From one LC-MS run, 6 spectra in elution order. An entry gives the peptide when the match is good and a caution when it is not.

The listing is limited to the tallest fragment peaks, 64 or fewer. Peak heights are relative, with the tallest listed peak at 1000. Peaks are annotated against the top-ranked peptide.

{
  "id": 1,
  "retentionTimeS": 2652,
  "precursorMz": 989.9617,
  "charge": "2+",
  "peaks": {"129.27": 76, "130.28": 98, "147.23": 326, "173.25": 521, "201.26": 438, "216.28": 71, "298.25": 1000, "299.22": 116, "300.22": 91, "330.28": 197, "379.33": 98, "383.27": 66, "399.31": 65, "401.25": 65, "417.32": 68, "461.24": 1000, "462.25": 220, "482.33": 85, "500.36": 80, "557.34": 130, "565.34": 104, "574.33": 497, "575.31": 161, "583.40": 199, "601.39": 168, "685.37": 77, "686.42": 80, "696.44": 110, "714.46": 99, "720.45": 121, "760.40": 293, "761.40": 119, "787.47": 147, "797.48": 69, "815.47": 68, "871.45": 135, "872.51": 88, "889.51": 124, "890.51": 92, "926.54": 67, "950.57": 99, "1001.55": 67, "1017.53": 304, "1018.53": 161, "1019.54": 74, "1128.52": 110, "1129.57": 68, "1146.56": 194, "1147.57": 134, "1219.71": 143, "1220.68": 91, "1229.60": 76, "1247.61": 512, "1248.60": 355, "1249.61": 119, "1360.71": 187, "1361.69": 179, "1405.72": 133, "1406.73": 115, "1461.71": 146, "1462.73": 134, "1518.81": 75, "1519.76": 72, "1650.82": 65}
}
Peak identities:
147.23 → y1 +K
298.25 → y2 +C(+47.98)
461.24 → y3 +Y
574.33 → y4 +I
760.40 → y6 +GE
889.51 → y7 +E
1017.53 → y8 +K
1146.56 → y9 +E
1247.61 → y10 +T
1360.71 → y11 +L
1461.71 → y12 +T
201.26 → b2 +SL
330.28 → b3 +E
417.32 → b4 +S
1219.71 → b11
1405.72 → b13 +GE
1518.81 → b14 +I
129.27 → y1-18
557.34 → y4-17
685.37 → y5-18
686.42 → y5-17
871.45 → y7-18
1128.52 → y9-18
1229.60 → y10-18
399.31 → b4-18
500.36 → b5-18
601.39 → b6-18
714.46 → b7-18
815.47 → b8-18
173.25 → a2
462.25 → y3 iso1
575.31 → y4 iso1
761.40 → y6 iso1
872.51 → y7-18 iso1
1018.53 → y8 iso1
1147.57 → y9 iso1
1220.68 → b11 iso1
1248.60 → y10 iso1
1361.69 → y11 iso1
1406.73 → b13 iso1
1462.73 → y12 iso1
1519.76 → b14 iso1
Candidate peptides:
1. SLESTTLTEKEGEIYC(+47.98)K - 90%
Modified residues: trioxidation on C16 | Precursor error: -0.0 ppm | Share of listed intensity explained: 81% | Source protein: Cysteine and glycine-rich protein 2 (CSRP2, Q16527) | Observed mass: 1977.909 Da | Order not fixed by the main ion series: S1-L2, G12-E13

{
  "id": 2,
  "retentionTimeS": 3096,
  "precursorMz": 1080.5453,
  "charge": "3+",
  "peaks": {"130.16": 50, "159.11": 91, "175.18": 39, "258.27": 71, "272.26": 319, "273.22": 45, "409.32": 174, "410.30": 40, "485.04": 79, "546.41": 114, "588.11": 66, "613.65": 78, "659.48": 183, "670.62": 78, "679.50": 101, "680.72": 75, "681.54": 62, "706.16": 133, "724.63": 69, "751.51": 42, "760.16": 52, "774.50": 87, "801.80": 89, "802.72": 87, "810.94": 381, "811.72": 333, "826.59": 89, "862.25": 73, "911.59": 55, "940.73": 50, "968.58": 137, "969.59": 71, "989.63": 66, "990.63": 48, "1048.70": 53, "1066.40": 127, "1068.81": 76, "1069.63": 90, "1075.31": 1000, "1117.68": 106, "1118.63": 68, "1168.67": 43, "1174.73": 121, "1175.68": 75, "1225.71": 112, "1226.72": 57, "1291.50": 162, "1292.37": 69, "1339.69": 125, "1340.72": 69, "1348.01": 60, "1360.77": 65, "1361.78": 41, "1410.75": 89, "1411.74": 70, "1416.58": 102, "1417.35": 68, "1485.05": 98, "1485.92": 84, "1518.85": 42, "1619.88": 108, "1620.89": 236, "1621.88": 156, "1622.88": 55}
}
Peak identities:
1069.63 → y11
1225.71 → y12 +R
613.65 → y12(2+)
659.48 → b6
1339.69 → b12
1410.75 → b13 +A
706.16 → b13(2+)
1291.50 → b25(2+)
130.16 → y1-17
826.59 → y8-18
159.11 → immonium W
1226.72 → y12 iso1
1411.74 → b13 iso1
Candidate peptides:
1. GHQHQAWGSRPPAAECATQRAPGSVVELLGK picked at isotope +1 - 15%
2. GHQHQAWGSRPPAAECATQ(+0.98)RAPGSVVELLGK - 10%
3. GHQHQAWGSR(+0.98)PPAAECATQRAPGSVVELLGK - 5%
Observed mass: 3238.614 Da (M+1 peak)

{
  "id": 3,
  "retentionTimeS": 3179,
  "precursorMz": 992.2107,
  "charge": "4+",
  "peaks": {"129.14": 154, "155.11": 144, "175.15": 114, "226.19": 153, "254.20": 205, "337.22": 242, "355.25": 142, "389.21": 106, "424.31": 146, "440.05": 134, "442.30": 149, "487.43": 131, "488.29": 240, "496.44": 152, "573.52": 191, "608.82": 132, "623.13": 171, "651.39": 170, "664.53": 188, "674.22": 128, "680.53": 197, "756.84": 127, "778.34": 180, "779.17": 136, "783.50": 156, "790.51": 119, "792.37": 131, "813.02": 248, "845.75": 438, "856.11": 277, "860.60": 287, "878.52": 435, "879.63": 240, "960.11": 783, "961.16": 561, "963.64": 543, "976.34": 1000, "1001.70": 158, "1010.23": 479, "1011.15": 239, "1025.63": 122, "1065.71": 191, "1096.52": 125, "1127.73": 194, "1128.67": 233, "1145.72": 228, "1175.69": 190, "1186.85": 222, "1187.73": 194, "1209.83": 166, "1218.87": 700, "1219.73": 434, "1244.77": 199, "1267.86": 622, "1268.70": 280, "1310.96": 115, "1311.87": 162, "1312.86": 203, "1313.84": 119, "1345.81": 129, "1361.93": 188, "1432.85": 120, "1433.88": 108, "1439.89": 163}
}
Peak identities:
488.29 → y4
1010.23 → y17(2+)
1267.86 → y22(2+)
845.75 → y22(3+)
1310.96 → y23(2+) +S
1439.89 → y26(2+) +GVT
1096.52 → y30(3+)
680.53 → b6
389.21 → b7(2+) +P
878.52 → b8 +T
440.05 → b8(2+)
496.44 → b9(2+) +I
1145.72 → b11 +PG
573.52 → b11(2+)
1244.77 → b12 +V
623.13 → b12(2+)
1345.81 → b13 +T
1432.85 → b14 +S
1209.83 → b23(2+)
129.14 → y1-18
790.51 → y14-98(2+)
1025.63 → y18-98(2+)
1312.86 → y24-98(2+)
860.60 → b8-18
1128.67 → b11-17
424.31 → a4
963.64 → a9
960.11 → y26(3+) or y27-98(3+)
1127.73 → b11-18 or b32-98(3+)
1175.69 → y20(2+) or y9
1218.87 → y21(2+) or y22-98(2+)
879.63 → b8 iso1
1433.88 → b14 iso1
Candidate peptides:
1. TPPRDLPTIPGVTSPSSDEPPM(+15.99)EASQSHLRNS(+79.97)PEDK - 65%
2. TPPRDLPTIPGVTSPSSDEPPM(+15.99)EASQS(+79.97)HLRNSPEDK - 20%
3. TPPRDLPTIPGVTSPSSDEPPM(+15.99)EAS(+79.97)QSHLRNSPEDK - 10%
Same sequence; the site is what is uncertain.
Source protein: Eukaryotic translation initiation factor 4E-binding protein 1 (EIF4EBP1, Q13541) | Observed mass: 3964.814 Da

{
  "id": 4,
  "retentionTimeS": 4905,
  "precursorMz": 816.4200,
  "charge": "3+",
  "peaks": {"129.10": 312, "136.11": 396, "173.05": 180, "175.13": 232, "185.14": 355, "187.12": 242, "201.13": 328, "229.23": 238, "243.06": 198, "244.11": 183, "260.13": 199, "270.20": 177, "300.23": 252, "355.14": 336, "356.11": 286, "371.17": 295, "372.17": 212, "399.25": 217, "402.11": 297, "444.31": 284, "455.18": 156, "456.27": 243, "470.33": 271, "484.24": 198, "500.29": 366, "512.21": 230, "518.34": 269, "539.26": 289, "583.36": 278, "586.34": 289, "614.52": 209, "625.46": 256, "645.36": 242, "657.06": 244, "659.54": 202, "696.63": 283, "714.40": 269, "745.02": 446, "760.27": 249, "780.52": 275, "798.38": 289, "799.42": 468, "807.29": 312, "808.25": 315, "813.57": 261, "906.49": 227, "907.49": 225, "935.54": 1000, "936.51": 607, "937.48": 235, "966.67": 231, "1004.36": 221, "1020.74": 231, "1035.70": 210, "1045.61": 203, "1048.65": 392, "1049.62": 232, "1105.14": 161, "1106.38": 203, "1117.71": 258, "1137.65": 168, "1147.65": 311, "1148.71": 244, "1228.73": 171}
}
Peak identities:
175.13 → y1 +R
500.29 → y4 +PEV
906.49 → y7 +QMM(+15.99)
780.52 → y13(2+)
966.67 → y16(2+) +ESR
187.12 → b2 +VS
402.11 → b4 +NT
444.31 → b8(2+)
1228.73 → b11 +LDL
760.27 → y6-18
714.40 → b7-17
Candidate peptides:
1. VSNTLESRLDLIAQQMM(+15.99)PEVR picked at isotope +1 - 20%
2. VSNTLESRLDLIAQQM(+15.99)MPEVR picked at isotope +1 - 20%
Same sequence; the site is what is uncertain.
Observed mass: 2446.238 Da (M+1 peak)

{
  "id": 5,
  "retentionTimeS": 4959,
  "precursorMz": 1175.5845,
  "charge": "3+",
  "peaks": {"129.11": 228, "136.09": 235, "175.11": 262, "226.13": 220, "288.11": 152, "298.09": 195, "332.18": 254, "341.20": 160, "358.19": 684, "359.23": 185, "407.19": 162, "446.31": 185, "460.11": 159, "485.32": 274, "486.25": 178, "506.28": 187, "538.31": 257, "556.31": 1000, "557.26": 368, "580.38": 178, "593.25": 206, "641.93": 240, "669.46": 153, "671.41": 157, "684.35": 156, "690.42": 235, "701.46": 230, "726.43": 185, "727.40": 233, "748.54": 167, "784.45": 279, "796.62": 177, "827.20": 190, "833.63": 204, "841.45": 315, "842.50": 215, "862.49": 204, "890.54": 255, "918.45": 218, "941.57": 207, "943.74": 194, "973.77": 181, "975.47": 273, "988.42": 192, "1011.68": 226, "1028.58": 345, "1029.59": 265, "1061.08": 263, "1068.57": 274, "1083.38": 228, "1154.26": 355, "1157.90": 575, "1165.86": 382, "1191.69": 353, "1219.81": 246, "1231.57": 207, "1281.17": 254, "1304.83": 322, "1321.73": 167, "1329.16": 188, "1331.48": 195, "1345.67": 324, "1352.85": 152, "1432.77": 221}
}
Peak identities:
358.19 → y3 +PNK
556.31 → y5 +PT
669.46 → y6 +I
726.43 → y7 +G
941.57 → y9 +NT
1028.58 → y10 +S
1191.69 → y11 +Y
1304.83 → y12 +L
1432.77 → y13 +Q
407.19 → b4
506.28 → b5 +V
593.25 → b6 +S
690.42 → b7 +P
890.54 → b9 +TV
129.11 → y1-18
341.20 → y3-17
226.13 → b3-18
1231.57 → b13-18
1345.67 → b14-18
862.49 → a9
538.31 → y5-18 or b11(2+)
136.09 → immonium Y
359.23 → y3 iso1
557.26 → y5 iso1
1029.59 → y10 iso1
Candidate peptides:
1. ATAYVSPTVQGSSNM(+15.99)PLSNGLQLYSNTGIPTPNK picked at isotope +1 - 85%
Modified residues: oxidation on M15 | Share of listed intensity explained: 44% | Source protein: SLAIN motif-containing protein 1 (SLAIN1, Q8ND83) | Observed mass: 3523.732 Da (M+1 peak) | Order not fixed by the main ion series: A1-Y4, T8-V9, Q10-L21, N26-T27, P30-T31, P32-K34

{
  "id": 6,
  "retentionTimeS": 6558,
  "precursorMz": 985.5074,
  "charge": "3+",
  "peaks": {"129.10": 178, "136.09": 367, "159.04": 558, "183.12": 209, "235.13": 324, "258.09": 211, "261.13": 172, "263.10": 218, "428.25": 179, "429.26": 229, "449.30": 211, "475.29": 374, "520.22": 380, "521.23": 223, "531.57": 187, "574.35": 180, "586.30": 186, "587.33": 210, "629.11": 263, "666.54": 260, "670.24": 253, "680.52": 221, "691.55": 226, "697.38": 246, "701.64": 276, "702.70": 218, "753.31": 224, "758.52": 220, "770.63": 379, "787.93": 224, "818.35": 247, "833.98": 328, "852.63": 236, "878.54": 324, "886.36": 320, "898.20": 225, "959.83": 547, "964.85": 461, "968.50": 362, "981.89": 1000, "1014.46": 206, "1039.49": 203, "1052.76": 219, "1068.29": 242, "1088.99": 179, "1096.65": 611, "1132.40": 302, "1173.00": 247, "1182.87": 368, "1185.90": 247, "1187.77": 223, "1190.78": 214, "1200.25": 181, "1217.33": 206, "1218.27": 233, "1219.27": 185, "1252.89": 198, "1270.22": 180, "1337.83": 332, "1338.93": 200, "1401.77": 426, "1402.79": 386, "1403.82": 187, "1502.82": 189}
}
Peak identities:
475.29 → y4
574.35 → y5 +V
1401.77 → y12
701.64 → y12(2+)
1502.82 → y13 +T
1039.49 → y18(2+)
1068.29 → y19(2+) +G
1096.65 → y20(2+) +G
1132.40 → y21(2+) +A
1182.87 → y22(2+) +T
1218.27 → y23(2+) +A
898.20 → y25(3+) +WA
263.10 → b2 +YV
449.30 → b3 +W
520.22 → b4 +A
235.13 → a2
670.24 → b13(2+) or y6-17
136.09 → immonium Y
159.04 → immonium W
1402.79 → y12 iso1
Candidate peptides:
1. YVWAATAGGVFQ(+0.98)SITPIEIDM(+15.99)IVGKDR - 80%
Observed mass: 2953.500 Da

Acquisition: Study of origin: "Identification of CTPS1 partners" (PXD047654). The origin of the sample is Homo sapiens. Sample details: strain: HEK293T; material: cells; extract: GFP-Trap immunoprecipitate, on-bead tryptic digest. Digestion of the proteins employed trypsin. Data were collected with HCD fragmentation on Orbitrap Fusion. Fragment masses are of low resolution, good to about 0.5 m/z.